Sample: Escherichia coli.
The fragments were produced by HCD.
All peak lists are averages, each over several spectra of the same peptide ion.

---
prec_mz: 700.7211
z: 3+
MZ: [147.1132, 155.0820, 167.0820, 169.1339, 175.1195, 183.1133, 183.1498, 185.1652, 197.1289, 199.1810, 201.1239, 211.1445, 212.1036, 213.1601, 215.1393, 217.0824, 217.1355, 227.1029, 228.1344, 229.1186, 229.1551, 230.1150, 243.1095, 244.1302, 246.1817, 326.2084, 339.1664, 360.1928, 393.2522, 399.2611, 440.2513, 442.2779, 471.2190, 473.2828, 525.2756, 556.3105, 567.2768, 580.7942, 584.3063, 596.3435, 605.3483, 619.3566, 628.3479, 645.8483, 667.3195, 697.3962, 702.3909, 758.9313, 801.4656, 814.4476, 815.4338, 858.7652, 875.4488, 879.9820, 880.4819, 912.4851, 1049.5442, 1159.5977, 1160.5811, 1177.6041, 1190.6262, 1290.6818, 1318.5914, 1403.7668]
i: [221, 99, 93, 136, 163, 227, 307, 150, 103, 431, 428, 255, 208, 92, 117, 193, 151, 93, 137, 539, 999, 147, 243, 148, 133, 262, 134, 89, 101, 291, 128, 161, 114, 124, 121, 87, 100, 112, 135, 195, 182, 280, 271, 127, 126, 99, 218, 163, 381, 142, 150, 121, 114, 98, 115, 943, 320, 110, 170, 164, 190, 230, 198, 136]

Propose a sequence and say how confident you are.
1. IDLNQLLIQHPSATYFVK | 99%

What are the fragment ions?
- 147.1132: y1
- 197.1289: y3^2
- 201.1239: a2
- 228.1344: internal LN
- 229.1186: b2
- 229.1551: y2-NH3
- 243.1095: internal NQ
- 246.1817: y2
- 393.2522: y3
- 471.2190: internal DLNQ
- 525.2756: y9^2
- 556.3105: y4
- 567.2768: b5-NH3
- 580.7942: y10-NH3^2
- 584.3063: b5
- 645.8483: y11^2
- 667.3195: internal PSATYF
- 697.3962: b6
- 702.3909: y12^2
- 758.9313: y13^2
- 814.4476: y14-NH3^2
- 815.4338: y7
- 879.9820: y15^2
- 880.4819: y15^2 isotope
- 912.4851: y8
- 1049.5442: y9
- 1159.5977: y10-H2O
- 1160.5811: y10-NH3
- 1177.6041: y10
- 1290.6818: y11
- 1403.7668: y12

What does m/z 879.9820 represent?
The peak at m/z 879.9820 belongs to y15^2, i.e. the last 15 residues (NQLLIQHPSATYFVK), charge 2+.

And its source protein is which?
Protein UmuD (umuD, P0AG11), residues 38 to 55.

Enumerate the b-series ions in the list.
b2, b5 and b6.